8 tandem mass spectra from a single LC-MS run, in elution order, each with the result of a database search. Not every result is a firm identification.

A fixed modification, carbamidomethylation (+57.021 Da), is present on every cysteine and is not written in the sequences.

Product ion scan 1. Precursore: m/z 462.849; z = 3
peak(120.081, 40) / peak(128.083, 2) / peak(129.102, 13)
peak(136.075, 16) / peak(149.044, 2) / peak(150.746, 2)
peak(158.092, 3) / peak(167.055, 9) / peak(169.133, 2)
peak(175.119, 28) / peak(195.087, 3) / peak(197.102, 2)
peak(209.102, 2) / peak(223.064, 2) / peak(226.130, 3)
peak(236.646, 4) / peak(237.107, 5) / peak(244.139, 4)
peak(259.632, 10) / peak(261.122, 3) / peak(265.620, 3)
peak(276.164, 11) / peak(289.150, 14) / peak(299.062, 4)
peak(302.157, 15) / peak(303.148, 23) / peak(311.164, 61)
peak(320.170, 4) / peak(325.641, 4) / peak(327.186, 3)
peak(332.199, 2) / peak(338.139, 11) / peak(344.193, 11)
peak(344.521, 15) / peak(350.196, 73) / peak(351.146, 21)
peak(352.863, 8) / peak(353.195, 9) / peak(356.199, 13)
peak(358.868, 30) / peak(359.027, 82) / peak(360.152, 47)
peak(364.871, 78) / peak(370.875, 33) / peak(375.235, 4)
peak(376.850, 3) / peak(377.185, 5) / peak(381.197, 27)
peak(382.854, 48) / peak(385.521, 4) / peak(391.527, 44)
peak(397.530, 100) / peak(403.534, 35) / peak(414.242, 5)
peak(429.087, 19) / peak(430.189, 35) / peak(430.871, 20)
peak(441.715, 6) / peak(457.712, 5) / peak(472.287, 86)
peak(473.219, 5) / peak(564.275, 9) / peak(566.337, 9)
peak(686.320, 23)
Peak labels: 175.119 = y1 +R, 276.164 = y2 +T, 375.235 = y3 +V, 472.287 = y4 +P, 236.646 = y4 2+, 158.092 = y1-NH3, 226.130 = b2-H3PO4, 325.641 = b5-H3PO4 2+, 430.189 = p-H3PO4 3+
Leading candidate: S(+79.97)RS(+79.97)RTS(+79.97)PVTR
Reliability: very low
Alternatives: SRS(+79.97)RT(+79.97)S(+79.97)PVTR (very low); S(+79.97)RSRT(+79.97)S(+79.97)PVTR (very low)

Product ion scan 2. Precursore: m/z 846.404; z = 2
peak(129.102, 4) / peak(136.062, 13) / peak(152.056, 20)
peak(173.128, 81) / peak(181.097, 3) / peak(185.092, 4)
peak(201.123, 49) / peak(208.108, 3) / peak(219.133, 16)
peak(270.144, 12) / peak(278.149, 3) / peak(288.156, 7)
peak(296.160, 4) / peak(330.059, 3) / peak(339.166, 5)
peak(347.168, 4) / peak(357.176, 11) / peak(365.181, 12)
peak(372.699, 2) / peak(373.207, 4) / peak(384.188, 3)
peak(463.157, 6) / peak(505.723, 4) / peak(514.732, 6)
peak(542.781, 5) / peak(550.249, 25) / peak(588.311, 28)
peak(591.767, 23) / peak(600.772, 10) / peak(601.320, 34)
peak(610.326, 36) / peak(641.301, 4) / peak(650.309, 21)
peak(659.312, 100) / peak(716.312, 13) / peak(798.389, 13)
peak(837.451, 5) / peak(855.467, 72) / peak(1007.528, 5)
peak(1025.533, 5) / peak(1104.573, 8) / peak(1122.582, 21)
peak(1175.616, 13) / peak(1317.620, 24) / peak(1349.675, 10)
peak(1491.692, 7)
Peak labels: 219.133 = y2 +TV, 855.467 = y9, 1317.620 = y13, 659.312 = y13 2+, 1491.692 = y15 +SS, 201.123 = b2 +TV, 288.156 = b3 +S, 837.451 = y9-H2O, 1025.533 = y11-H3PO4, 1122.582 = y12-H3PO4, 610.326 = y13-H3PO4 2+, 650.309 = y13-H2O 2+, 270.144 = b3-H2O, 357.176 = b4-H2O, 173.128 = a2, 185.092 = SP internal, 278.149 = PPT-H2O internal, 296.160 = PPT internal, 384.188 = PGSAA internal, 463.157 = PPTS(+79.97) internal, 716.312 = PPTS(+79.97)PR internal
Leading candidate: TVSSPPTS(+79.97)PRPGSAATV
Reliability: high

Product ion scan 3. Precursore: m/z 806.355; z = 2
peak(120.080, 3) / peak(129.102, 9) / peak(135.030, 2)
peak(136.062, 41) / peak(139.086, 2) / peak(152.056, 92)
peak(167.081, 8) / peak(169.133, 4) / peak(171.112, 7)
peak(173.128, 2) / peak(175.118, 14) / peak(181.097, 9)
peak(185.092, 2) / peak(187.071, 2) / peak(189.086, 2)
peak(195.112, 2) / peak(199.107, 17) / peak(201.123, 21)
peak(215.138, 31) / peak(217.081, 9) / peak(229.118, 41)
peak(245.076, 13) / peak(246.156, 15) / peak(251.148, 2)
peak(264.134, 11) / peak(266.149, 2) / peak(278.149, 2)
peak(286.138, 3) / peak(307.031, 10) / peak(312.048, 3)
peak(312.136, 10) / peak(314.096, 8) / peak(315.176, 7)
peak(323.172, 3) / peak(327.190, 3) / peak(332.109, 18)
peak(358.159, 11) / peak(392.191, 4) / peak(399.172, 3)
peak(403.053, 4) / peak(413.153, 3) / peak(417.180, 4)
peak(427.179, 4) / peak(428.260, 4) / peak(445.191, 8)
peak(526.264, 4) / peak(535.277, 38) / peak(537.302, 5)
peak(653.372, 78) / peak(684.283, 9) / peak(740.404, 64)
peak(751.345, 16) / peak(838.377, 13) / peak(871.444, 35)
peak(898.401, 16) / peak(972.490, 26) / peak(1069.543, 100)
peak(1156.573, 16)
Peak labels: 175.118 = y1 +R, 246.156 = y2 +A, 413.153 = y3 +S(+79.97), 751.345 = y6 +PQL, 838.377 = y7 +S, 229.118 = b2 +ID, 358.159 = b3 +E, 445.191 = b4 +S, 315.176 = y3-H3PO4, 428.260 = y4-H3PO4, 653.372 = y6-H3PO4, 740.404 = y7-H3PO4, 871.444 = y8-H3PO4, 972.490 = y9-H3PO4, 1069.543 = y10-H3PO4, 535.277 = y10-H3PO4 2+, 1156.573 = y11-H3PO4, 427.179 = b4-H2O, 201.123 = a2, 167.081 = SP-H2O internal, 171.112 = PT-CO internal, 181.097 = PT-H2O internal, 185.092 = SP internal, 189.086 = ES-CO internal, 199.107 = PT internal, 217.081 = ES internal, 245.076 = DE internal, 286.138 = SPT internal, 314.096 = DES-H2O internal, 332.109 = DES internal, 417.180 = SPTM internal
Leading candidate: IDESPTMSPQLS(+79.97)AR
Reliability: very high

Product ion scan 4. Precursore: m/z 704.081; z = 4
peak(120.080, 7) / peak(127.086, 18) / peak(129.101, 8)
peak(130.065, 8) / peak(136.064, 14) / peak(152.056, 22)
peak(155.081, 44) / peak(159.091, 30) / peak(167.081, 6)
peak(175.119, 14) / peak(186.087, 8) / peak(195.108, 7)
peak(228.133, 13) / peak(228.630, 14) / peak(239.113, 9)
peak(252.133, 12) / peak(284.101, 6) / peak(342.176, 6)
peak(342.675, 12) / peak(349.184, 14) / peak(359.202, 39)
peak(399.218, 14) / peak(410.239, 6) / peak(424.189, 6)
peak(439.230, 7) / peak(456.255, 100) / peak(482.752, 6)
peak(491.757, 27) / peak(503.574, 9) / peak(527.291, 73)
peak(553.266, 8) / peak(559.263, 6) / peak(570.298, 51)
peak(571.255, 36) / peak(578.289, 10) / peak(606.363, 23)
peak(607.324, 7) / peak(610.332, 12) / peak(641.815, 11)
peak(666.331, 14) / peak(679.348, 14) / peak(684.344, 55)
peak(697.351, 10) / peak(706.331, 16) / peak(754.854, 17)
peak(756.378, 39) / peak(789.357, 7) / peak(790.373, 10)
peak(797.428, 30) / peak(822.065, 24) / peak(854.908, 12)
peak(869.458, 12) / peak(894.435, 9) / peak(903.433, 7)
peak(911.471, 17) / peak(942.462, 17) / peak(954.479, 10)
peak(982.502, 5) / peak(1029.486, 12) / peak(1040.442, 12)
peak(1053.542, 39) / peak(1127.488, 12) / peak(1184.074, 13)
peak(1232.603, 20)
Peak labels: 175.119 = y1 +R, 359.202 = y3 +PS, 456.255 = y4 +P, 228.630 = y4 2+, 570.298 = y5 +N, 756.378 = y6 +W, 869.458 = y7 +L, 1053.542 = y9 +PS, 155.081 = b2 +PG, 252.133 = b3 +P, 349.184 = b4 +P, 578.289 = b12 2+, 342.176 = y3-NH3, 439.230 = y4-NH3, 553.266 = y5-NH3, 954.479 = y17-H3PO4 2+, 1184.074 = y22-H3PO4 2+, 1232.603 = y23-H3PO4 2+, 790.373 = b9-H2O, 127.086 = a2, 159.091 = immonium W
Leading candidate: PGPPPSTSSPHLTAHS(+79.97)EPSLWNPPSR
Reliability: low
Alternatives: PGPPPSTSS(+79.97)PHLTAHSEPSLWNPPSR (very low); PGPPPSTSSPHLT(+79.97)AHSEPSLWNPPSR (very low); PGPPPSTS(+79.97)SPHLTAHSEPSLWNPPSR (very low)

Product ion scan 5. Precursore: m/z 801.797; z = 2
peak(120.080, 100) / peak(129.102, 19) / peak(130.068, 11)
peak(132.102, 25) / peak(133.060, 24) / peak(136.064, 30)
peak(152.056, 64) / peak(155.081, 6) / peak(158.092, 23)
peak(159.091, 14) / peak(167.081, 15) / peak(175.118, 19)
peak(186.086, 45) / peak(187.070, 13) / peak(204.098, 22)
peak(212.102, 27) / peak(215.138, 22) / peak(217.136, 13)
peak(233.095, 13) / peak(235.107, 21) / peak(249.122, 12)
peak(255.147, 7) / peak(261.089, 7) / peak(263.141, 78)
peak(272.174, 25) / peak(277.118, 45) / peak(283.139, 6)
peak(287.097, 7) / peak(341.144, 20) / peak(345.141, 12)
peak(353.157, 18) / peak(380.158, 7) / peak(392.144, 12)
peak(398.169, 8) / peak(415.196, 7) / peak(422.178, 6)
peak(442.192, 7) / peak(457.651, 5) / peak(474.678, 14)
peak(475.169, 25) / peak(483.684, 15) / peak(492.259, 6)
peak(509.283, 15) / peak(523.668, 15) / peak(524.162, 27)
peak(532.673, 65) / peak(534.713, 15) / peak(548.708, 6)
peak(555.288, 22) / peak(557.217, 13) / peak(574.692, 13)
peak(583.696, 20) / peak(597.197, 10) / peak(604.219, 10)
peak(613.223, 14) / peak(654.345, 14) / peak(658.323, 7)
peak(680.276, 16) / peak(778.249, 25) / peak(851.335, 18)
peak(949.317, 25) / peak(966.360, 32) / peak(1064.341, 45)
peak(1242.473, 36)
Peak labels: 132.102 = y1 +I, 263.141 = y2 +M, 353.157 = b3 +SQH, 778.249 = b7, 949.317 = b9 +GN, 1064.341 = b10 +D, 532.673 = b10 2+, 422.178 = b4-H3PO4, 680.276 = b7-H3PO4, 851.335 = b9-H3PO4, 966.360 = b10-H3PO4, 483.684 = b10-H3PO4 2+, 523.668 = b10-H2O 2+, 524.162 = b10-NH3 2+, 557.217 = b11-H3PO4 2+, 597.197 = b11-H2O 2+, 1242.473 = b12-H3PO4, 233.095 = EM-CO internal, 249.122 = FE-CO internal, 261.089 = EM internal, 277.118 = FE internal, 287.097 = GND internal, 392.144 = DFE internal, 120.080 = immonium F
Leading candidate: SQHS(+79.97)SGNGNDFEMI
Reliability: moderate
Alternatives: SQHSS(+79.97)GNGNDFEMI (very low)

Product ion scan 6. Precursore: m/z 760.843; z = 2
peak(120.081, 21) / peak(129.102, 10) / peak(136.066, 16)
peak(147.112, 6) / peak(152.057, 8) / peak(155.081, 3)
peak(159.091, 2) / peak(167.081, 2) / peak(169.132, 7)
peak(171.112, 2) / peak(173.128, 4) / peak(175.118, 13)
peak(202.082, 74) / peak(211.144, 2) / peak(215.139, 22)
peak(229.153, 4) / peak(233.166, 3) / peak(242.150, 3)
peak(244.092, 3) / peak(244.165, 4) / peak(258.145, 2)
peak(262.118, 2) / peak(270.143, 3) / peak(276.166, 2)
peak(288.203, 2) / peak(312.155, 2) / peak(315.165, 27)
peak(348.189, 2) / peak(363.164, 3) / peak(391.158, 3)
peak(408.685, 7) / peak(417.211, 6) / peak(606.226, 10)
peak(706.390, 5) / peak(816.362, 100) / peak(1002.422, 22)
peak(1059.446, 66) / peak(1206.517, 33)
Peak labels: 175.118 = y1 +R, 276.166 = y2 +T, 606.226 = y4 +SY(+79.97), 816.362 = y6 +PL, 408.685 = y6 2+, 1002.422 = y8 +GE, 1059.446 = y9 +G, 1206.517 = y10 +F, 202.082 = b2 +SN, 315.165 = b3 +L, 211.144 = PL internal, 244.092 = GGE internal, 262.118 = FGG internal, 391.158 = FGGE internal, 120.081 = immonium F
Leading candidate: SNLFGGEPLSY(+79.97)TR
Reliability: very high

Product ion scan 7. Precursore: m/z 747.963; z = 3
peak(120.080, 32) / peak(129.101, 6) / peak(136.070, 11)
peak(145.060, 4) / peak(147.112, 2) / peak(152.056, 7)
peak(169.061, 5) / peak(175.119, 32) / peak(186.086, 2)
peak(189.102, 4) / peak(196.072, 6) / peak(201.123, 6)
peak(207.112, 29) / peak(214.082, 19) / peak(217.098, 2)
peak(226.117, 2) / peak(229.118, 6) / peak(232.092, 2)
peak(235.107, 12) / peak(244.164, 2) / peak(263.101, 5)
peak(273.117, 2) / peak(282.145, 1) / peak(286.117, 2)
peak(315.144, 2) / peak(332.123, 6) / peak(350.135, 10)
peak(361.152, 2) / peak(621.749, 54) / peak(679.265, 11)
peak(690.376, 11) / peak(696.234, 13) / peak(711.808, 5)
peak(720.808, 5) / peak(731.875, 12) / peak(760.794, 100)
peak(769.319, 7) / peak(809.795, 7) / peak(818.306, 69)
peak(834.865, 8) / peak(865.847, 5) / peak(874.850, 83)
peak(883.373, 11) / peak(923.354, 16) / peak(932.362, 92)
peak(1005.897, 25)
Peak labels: 175.119 = y1 +R, 696.234 = y4 +YY(+79.97)D, 621.749 = y8 2+, 679.265 = y9 2+ +D, 760.794 = y10 2+ +Y, 818.306 = y11 2+ +D, 874.850 = y12 2+ +L, 932.362 = y13 2+ +D, 1005.897 = y14 2+ +F, 145.060 = b2 +GS, 232.092 = b3 +S, 273.117 = y2-NH3, 809.795 = y11-NH3 2+, 865.847 = y12-H2O 2+, 923.354 = y13-H2O 2+, 214.082 = b3-H2O, 361.152 = b4-H2O, 201.123 = DL-CO internal, 207.112 = SF-CO internal, 217.098 = SF-H2O internal, 229.118 = DL internal, 235.107 = SF internal, 263.101 = FD internal, 332.123 = SFD-H2O internal, 350.135 = SFD internal, 120.080 = immonium F
Leading candidate: GSSFDLDYDFQRDYY(+79.97)DR
Reliability: low
Alternatives: GSSFDLDYDFQRDY(+79.97)YDR (low)

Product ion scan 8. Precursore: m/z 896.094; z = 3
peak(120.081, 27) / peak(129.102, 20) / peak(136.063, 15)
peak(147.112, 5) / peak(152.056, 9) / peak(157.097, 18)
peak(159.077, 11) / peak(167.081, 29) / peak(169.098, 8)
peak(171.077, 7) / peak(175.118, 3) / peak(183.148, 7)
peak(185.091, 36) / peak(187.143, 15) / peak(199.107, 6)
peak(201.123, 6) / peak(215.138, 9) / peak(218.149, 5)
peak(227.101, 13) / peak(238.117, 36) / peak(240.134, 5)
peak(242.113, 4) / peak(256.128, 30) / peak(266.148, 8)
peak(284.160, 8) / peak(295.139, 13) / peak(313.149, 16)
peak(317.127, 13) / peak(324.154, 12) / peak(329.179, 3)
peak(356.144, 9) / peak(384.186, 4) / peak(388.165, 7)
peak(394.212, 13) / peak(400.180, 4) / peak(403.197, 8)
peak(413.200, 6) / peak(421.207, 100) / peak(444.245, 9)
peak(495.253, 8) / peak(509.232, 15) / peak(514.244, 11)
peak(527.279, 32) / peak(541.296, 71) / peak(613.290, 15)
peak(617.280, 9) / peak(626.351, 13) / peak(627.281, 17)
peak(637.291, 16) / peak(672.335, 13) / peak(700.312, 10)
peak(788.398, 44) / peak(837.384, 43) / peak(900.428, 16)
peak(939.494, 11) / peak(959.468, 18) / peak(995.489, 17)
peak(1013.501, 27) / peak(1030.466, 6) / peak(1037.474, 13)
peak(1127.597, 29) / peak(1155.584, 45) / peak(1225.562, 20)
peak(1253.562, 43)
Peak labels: 324.154 = y3 +SAF, 421.207 = y4 +P, 1037.474 = y9, 837.384 = y15 2+, 317.127 = b3 +MGQ, 388.165 = b4 +A, 700.312 = b7 +PSQ, 900.428 = b9 +SL, 1013.501 = b10 +L, 1225.562 = b23 2+, 403.197 = y4-H2O, 939.494 = y9-H3PO4, 788.398 = y15-H3PO4 2+, 995.489 = b10-H2O, 238.117 = APS-H2O internal, 256.128 = APS internal, 266.148 = PPA internal, 284.160 = VPS internal, 295.139 = PSQ-H2O internal, 313.149 = PSQ internal, 329.179 = QSL internal, 384.186 = QAPS internal, 400.180 = PSQS internal, 509.232 = PPAQD internal, 617.280 = PRS(+79.97)PV internal, 626.351 = PSQSLL internal, 637.291 = PPAQDQ internal, 120.081 = immonium F
Leading candidate: MGQAPSQSLLPPAQDQPRS(+79.97)PVPSAF
Reliability: high

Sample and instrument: The sample is from Homo sapiens. The sample: material: cancer cell line. Enzymatic digestion was performed using trypsin. Acquisition was done on Q Exactive Plus.